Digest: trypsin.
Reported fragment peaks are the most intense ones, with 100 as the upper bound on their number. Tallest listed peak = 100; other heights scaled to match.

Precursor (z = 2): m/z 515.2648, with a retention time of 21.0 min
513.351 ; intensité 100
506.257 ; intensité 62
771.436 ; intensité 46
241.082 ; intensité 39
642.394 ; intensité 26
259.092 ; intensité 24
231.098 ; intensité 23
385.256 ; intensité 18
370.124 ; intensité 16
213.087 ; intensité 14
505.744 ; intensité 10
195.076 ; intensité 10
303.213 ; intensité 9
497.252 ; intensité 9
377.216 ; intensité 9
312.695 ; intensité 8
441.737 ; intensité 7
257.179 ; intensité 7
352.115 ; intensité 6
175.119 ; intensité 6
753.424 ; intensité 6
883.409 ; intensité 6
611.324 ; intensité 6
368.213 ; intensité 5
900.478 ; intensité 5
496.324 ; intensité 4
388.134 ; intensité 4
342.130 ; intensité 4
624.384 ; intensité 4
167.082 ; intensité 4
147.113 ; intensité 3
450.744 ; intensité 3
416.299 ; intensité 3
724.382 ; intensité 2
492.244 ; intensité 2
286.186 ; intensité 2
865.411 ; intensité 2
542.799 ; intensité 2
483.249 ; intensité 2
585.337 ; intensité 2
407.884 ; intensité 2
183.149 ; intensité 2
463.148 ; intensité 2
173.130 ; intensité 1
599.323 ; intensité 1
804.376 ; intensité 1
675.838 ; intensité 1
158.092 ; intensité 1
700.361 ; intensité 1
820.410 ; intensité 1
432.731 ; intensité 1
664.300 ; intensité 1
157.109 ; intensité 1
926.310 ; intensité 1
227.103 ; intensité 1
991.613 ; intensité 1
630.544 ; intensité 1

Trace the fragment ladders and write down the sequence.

A neutral mass of 1028.515 Da follows from the precursor at m/z 515.2648 with charge 2+.

y series, read from the C-terminus, beginning at water plus a proton (19.018):
y1 147.113: +128.095 = K
y2 303.213: +156.100 = R
y3 416.299: +113.086 = L/I
y4 513.351: +97.052 = P
y5 642.394: +129.043 = E
y6 771.436: +129.042 = E
y7 900.478: +129.042 = E
The gap from the last y ion to the whole peptide (MH+) is 129.04, which corresponds to E

b series, read from the N-terminus, starting from a proton (1.007):
b2 259.092: +258.085 = tentatively E + E
b3 388.134: +129.042 = E
b? 883.409: +495.275 = residues not identified by this step
From the final b ion to the whole peptide (MH+ minus water): 128.10 = K

The matched peptide is EEEEPIRK, calculated mass 1028.514 Da. The steps do not tell L from I, so the letters chosen there are not shown by the ladders.

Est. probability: 99%
Assigned peaks: y1 147.113, internal EP 227.103, a2 231.098, b2-H2O 241.082, y4++ 257.179, b2 259.092, y2-NH3 286.186, y2 303.213, y5-H2O++ 312.695, b3-H2O 370.124, y6-H2O++ 377.216, b3 388.134, y3 416.299, y7-H2O++ 441.737, y7++ 450.744, y4-NH3 496.324, p-H2O++ 506.257, y4 513.351, y5-H2O 624.384, y5 642.394, y6-H2O 753.424, y6 771.436, b7-H2O 865.411, b7 883.409, y7 900.478